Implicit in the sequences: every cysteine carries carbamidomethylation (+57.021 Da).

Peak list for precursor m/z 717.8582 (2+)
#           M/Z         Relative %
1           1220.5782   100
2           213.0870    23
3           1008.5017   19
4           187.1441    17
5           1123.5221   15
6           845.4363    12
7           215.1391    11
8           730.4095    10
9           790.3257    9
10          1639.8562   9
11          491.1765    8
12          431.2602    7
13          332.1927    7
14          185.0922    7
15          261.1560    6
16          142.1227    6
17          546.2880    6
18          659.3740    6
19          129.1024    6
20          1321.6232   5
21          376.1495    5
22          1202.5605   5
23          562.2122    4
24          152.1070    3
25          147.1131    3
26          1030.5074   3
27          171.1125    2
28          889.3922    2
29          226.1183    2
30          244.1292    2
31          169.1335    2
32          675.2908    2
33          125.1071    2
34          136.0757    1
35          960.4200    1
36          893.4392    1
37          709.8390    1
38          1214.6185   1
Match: LTPDYDALDVANK
P(correct): 99%
Modified residues: none | Share of listed intensity explained: 86% | Backbone bonds with an ion: 12 of 12 | Residues whose order the peaks leave open: none
Ions assigned: 147.1131 [y1 +K], 261.1560 [y2 +N], 332.1927 [y3 +A], 431.2602 [y4 +V], 546.2880 [y5 +D], 659.3740 [y6 +L], 730.4095 [y7 +A], 845.4363 [y8 +D], 1008.5017 [y9 +Y], 1123.5221 [y10 +D], 1220.5782 [y11 +P], 1321.6232 [y12 +T], 215.1391 [b2 +LT], 129.1024 [y1-18], 244.1292 [y2-17], 1202.5605 [y11-18], 187.1441 [a2], 171.1125 [VA internal], 185.0922 [PD-28 internal], 213.0870 [PD internal], 376.1495 [PDY internal], 491.1765 [PDYD internal], 562.2122 [PDYDA internal], 136.0757 [Y immonium]

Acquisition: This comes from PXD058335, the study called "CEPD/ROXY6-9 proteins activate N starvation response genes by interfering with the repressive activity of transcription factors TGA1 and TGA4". The sample was sourced from Arabidopsis thaliana. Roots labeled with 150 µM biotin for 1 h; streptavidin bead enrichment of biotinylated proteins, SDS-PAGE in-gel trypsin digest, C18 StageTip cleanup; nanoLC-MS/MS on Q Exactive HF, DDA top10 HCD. Recorded for this sample: strain: Col-0; material: root; treatment: biotin 150 µM, 1 h; extract: streptavidin pull-down of biotinylated proteins. Peptides were generated by digestion with trypsin. Mass spectrometer: Q Exactive HF. Processing: isotope clusters collapsed and converted to charge 1; other peaks left as measured.